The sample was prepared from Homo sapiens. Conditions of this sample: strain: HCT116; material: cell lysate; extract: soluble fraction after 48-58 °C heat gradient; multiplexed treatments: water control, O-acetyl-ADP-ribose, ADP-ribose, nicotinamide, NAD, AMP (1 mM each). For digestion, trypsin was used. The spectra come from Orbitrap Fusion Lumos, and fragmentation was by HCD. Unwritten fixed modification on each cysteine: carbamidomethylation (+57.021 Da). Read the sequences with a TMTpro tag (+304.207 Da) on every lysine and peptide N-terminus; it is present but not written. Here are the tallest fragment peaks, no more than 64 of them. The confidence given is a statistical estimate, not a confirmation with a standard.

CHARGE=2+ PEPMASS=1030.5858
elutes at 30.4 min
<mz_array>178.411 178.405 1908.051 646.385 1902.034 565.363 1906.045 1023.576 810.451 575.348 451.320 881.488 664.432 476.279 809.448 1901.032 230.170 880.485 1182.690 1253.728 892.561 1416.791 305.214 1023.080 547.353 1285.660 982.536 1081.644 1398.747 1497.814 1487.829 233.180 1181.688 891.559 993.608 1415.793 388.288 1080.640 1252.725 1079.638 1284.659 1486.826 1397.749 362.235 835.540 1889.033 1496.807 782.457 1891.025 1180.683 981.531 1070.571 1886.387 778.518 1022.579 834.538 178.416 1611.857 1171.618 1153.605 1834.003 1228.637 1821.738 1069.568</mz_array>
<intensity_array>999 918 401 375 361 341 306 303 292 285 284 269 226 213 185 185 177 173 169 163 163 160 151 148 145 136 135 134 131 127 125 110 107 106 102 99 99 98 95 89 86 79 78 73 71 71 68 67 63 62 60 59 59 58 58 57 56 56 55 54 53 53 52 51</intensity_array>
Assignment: GNVAYATSTGGIVNK
Conf.: 0.99
Molecular formula: C78[13C]14H152N20[15N]4O28; Cleavages seen: 12 of 14; Species: Homo sapiens; Observed mass: 2059.157 Da
Ions assigned: 305.214 intact tag | 362.235 b1 | 451.320 y1 | 476.279 b2 | 547.353 a3 | 565.363 y2 | 575.348 b3 | 646.385 b4 | 664.432 y3 | 809.448 b5 | 834.538 y5 | 880.485 b6 | 891.559 y6 | 981.531 b7 | 1079.638 y8 | 1080.640 y8+i | 1180.683 y9 | 1397.749 y11-NH3 | 1398.747 y11-NH3+i